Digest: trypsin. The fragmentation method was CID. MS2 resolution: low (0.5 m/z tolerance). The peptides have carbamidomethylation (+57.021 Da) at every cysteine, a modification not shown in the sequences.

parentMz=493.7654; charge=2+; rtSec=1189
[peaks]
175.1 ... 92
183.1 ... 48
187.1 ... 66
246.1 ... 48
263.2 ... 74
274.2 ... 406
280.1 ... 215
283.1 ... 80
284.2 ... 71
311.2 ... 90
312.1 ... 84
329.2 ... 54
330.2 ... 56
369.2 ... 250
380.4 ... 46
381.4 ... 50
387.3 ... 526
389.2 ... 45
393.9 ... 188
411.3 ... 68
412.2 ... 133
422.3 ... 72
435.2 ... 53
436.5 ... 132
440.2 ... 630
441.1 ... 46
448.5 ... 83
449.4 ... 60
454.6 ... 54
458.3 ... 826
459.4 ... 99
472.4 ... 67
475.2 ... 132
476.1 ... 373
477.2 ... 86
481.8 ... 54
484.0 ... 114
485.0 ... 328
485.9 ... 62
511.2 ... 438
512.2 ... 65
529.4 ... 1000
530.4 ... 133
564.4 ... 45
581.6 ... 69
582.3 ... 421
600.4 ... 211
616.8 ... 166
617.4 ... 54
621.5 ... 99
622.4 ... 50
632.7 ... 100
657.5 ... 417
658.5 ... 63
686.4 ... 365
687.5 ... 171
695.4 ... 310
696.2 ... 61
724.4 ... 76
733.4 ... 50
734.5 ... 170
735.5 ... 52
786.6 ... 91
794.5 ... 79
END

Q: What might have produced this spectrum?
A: EAEGAAAIVR (99%)

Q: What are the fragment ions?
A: 175.1 -> y1+, 183.1 -> b2-H2O+, 274.2 -> y2+, 330.2 -> b3+, 369.2 -> b4-H2O+ or y3-H2O+, 387.3 -> y3+ or b4+, 393.9 -> y8++, 440.2 -> b5-H2O+ or y4-H2O+, 458.3 -> y4+ or b5+, 485.0 -> precursor-H2O++, 511.2 -> b6-H2O+, 512.2 -> b6-H2O+ iso1, 529.4 -> y5+, 530.4 -> y5+ iso1, 582.3 -> b7-H2O+, 600.4 -> y6+ or b7+, 657.5 -> y7+, 658.5 -> y7+ iso1, 695.4 -> b8-H2O+, 696.2 -> b8-H2O+ iso1, 786.6 -> y8+, 794.5 -> b9-H2O+

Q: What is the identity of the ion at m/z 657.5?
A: The identity of the m/z 657.5 peak is y7+: the last 7 residues (GAAAIVR), charge 1+.